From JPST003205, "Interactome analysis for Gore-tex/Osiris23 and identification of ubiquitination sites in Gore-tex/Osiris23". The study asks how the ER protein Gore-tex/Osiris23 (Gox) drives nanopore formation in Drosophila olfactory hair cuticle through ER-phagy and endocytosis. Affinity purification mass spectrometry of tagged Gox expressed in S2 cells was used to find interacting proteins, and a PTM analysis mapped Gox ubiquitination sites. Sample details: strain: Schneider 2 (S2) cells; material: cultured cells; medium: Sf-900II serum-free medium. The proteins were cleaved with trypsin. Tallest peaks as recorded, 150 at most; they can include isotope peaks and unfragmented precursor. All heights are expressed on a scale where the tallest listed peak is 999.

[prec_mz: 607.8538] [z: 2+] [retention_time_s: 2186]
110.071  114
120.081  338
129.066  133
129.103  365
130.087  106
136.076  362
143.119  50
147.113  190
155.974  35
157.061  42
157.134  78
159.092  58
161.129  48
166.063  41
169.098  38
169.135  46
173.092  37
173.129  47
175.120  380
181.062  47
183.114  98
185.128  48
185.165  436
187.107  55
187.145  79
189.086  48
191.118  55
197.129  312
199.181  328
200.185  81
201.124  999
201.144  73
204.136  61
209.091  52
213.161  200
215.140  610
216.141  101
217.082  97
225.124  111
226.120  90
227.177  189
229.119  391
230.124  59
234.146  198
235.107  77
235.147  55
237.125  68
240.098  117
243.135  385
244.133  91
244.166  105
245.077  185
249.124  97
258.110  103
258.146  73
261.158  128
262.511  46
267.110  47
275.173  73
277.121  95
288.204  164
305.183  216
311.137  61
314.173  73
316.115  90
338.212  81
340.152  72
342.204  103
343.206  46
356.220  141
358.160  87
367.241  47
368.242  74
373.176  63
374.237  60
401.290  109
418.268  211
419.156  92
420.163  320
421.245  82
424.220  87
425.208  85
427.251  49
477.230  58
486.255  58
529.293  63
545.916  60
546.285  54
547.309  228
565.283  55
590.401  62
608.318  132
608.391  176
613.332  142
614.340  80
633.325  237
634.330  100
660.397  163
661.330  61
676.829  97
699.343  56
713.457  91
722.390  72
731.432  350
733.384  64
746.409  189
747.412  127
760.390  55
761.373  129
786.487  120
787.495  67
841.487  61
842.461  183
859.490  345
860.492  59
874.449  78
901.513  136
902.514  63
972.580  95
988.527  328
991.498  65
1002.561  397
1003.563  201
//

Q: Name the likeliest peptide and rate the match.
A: EILLISGDLNK 0.99

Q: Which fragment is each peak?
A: y1-H2O 129.103; y1-NH3 130.087; y1 147.113; a2 215.140; a2 13C 216.141; b2-H2O 225.124; b2 243.135; y2-NH3 244.133; internal ISG 258.146; y2 261.158; b3-H2O 338.212; b3 356.220; internal ISGD 373.176; y3 374.237; y8-H2O 2+ 421.245; y5 546.285; y6 633.325; y6 13C 634.330; y7 746.409; y7 13C 747.412; y8-H2O 841.487; y8-NH3 842.461; y8 859.490; y8 13C 860.492; y9 972.580

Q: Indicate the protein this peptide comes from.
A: Nucleoprotein TPR (Mgtor, A1Z8P9), residues 189 to 199; it is shared, with other genes numbering 1.

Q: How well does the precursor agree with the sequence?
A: Using the theoretical m/z of 607.8532, one obtains an error of +1.0 ppm.

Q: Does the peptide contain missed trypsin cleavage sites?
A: The peptide contains none.

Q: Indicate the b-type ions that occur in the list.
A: b2 and b3.